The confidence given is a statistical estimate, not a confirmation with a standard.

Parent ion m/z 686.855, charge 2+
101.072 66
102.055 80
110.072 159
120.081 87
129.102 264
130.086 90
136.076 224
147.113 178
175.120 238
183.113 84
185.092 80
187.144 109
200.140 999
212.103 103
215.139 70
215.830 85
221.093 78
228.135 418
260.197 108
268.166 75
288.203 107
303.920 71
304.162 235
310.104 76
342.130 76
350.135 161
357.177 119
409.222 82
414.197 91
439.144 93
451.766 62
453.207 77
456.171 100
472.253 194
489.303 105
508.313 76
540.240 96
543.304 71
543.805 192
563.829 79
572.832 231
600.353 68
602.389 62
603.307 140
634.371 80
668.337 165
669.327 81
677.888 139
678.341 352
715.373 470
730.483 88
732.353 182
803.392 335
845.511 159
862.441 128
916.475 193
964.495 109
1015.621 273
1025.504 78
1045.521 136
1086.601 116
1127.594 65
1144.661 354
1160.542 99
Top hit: RIAEFAFEYAR (prob. 60%)
Measured neutral mass: 1371.695 Da
Ion assignments:
ion	m/z
Imm-E	102.055
Imm-F	120.081
Imm-Y	136.076
y_1+	175.120
y_3+	409.222
prec-NH3++	678.341
b_8+	964.495
Looks chimeric with: NIEGIDKLTQLK (2+, m/z 686.40): y_1+ 147.113, b_2+ 228.135, y_2+ 260.197, b_3+ 357.177, b_4+ 414.197, y_4+ 489.303, y_5+ 602.389, y_6+ 730.483, y_7+ 845.511, y_9+ 1015.621, y_10+ 1144.661

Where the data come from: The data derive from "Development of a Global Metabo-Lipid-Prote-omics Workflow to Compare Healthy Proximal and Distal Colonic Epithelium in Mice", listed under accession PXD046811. organism=Mus musculus. The sample: genotype: wild type; health: healthy. Digestion of the proteins employed trypsin. Acquired on Q Exactive HF-X with HCD.